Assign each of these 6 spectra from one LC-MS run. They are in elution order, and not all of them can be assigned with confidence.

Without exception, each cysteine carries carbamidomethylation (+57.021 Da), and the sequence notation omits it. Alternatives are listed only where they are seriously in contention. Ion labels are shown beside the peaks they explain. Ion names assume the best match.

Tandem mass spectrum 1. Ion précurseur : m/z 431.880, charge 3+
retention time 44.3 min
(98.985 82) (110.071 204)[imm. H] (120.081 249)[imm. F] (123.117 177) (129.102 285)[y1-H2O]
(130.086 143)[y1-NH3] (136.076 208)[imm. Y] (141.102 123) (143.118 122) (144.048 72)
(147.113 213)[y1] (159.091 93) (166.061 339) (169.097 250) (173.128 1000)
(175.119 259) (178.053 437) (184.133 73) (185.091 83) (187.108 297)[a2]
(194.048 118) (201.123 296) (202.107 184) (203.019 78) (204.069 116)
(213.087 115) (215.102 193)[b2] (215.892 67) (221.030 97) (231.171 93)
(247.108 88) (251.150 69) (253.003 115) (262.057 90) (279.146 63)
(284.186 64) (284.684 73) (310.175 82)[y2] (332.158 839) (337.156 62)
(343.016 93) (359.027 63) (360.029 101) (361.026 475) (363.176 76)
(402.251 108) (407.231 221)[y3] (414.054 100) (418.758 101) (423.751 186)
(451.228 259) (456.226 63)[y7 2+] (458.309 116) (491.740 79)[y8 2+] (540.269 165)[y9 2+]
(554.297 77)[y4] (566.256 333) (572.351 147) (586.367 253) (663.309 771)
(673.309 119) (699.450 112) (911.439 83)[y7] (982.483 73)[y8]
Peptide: VDPAGHYFPYK
Estimated probability: 98%
Modifications: none
Bonds covered: 7 of 10

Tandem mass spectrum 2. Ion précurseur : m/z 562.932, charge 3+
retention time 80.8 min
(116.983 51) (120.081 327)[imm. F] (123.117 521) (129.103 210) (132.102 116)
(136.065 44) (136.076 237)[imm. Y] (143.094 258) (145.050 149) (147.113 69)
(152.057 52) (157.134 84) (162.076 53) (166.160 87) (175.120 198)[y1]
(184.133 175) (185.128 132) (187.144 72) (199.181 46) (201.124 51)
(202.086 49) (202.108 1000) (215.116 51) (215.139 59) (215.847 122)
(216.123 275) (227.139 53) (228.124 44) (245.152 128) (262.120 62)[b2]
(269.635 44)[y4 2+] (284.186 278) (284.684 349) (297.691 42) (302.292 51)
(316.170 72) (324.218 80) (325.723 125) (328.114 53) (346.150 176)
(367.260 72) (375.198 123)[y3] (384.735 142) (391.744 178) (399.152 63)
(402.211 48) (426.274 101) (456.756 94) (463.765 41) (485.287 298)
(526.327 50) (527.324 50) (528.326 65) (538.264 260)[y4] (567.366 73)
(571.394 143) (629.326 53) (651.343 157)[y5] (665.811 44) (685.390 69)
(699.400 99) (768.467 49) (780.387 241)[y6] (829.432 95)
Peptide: FNFPDDAVELYAER at M+1
Estimated probability: 90%
Modifications: none
Bonds covered: 6 of 13

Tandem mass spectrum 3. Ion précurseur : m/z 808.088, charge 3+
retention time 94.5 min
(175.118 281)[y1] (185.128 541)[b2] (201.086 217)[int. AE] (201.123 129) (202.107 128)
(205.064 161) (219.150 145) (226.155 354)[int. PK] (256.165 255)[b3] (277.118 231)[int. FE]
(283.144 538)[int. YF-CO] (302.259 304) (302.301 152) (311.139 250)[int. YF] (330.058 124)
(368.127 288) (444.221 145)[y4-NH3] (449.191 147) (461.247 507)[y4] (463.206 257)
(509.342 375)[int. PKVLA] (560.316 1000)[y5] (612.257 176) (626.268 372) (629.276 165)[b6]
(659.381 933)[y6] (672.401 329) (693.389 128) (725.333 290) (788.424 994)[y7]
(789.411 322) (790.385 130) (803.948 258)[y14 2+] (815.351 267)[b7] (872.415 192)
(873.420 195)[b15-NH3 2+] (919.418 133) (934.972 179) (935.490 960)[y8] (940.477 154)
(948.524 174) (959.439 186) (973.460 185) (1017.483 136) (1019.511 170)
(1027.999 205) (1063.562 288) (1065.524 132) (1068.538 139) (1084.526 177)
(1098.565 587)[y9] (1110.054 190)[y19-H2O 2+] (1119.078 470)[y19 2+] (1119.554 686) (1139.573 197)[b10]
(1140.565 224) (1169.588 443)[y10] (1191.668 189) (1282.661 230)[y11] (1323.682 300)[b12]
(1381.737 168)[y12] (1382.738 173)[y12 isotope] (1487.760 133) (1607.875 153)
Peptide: AIAEEDWPKVLAYFEVVNTAR at M+1
Estimated probability: 99%
Modifications: none
Bonds covered: 14 of 20

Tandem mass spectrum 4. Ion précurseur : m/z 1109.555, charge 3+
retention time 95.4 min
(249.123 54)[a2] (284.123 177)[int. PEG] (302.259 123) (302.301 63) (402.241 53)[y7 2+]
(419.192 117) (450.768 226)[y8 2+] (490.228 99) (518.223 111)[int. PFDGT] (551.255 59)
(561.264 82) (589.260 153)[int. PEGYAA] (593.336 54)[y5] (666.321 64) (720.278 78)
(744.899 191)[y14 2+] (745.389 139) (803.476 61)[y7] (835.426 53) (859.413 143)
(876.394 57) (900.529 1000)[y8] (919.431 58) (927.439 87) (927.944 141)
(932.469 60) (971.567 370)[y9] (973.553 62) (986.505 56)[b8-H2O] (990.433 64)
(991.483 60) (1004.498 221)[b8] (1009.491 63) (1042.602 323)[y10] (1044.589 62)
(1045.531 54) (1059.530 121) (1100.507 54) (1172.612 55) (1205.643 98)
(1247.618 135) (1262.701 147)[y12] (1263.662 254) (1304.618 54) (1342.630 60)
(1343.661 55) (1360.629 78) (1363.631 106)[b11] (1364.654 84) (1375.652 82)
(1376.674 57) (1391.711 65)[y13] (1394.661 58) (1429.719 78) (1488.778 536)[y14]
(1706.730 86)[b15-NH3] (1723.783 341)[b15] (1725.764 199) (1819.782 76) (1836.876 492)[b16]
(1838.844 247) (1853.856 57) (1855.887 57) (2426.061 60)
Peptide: EFSLEELRPFDGTSDIPEGYAAPPIYVGVR at M+2
Estimated probability: 90%
Modifications: none
Bonds covered: 11 of 29

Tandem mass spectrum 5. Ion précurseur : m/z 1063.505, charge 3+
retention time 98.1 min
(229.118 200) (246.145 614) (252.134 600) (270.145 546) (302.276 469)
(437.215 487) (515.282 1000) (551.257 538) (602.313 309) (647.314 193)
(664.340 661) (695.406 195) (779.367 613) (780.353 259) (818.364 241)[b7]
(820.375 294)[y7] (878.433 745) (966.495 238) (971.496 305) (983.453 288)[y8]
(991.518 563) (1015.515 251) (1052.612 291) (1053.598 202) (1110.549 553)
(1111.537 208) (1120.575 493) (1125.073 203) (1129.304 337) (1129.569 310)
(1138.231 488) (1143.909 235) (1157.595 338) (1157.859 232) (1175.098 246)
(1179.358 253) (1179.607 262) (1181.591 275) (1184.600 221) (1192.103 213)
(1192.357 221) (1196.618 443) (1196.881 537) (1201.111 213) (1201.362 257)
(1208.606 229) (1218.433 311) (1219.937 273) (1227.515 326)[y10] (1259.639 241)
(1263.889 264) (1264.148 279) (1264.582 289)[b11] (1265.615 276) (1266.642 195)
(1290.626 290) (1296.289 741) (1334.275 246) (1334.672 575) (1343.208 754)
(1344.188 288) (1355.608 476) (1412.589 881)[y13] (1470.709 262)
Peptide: YQDNPTVSM(+15.99)LVLLGEVGGADEYDVCDALK at M+1
Estimated probability: 60%

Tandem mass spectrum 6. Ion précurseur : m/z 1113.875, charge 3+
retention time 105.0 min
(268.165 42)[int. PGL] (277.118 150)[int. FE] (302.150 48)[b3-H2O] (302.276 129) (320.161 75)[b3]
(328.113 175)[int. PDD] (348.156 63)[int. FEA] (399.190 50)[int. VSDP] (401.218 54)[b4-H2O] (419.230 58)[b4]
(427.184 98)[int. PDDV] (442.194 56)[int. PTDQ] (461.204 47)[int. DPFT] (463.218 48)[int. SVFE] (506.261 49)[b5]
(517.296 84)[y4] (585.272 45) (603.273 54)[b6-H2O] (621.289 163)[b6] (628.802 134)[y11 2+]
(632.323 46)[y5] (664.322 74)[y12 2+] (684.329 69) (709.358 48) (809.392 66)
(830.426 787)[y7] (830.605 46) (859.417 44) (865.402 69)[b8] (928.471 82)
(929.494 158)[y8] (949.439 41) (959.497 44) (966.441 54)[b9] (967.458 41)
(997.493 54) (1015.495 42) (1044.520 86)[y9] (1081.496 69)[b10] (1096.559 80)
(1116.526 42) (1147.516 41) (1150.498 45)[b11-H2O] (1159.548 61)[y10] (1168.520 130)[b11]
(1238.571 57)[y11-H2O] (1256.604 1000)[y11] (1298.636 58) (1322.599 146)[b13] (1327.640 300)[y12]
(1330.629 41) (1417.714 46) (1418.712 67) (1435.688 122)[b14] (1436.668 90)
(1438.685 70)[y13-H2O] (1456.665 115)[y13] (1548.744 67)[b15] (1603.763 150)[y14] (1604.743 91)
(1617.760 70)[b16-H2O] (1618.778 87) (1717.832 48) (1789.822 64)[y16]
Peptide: FATVSDPFTDSPGLISVFEAPDDVPTDQLEK at M+2
Estimated probability: 99%
Modifications: none
Bonds covered: 21 of 30

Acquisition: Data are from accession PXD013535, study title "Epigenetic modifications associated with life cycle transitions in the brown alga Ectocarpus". The specimen is from Ectocarpus siliculosus. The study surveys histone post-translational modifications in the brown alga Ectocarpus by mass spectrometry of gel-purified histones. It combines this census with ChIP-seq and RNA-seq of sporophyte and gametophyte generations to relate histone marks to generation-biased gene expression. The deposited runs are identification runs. Cleavage enzyme: trypsin. Instrument used: Q Exactive HF-X. Fragmentation used: HCD.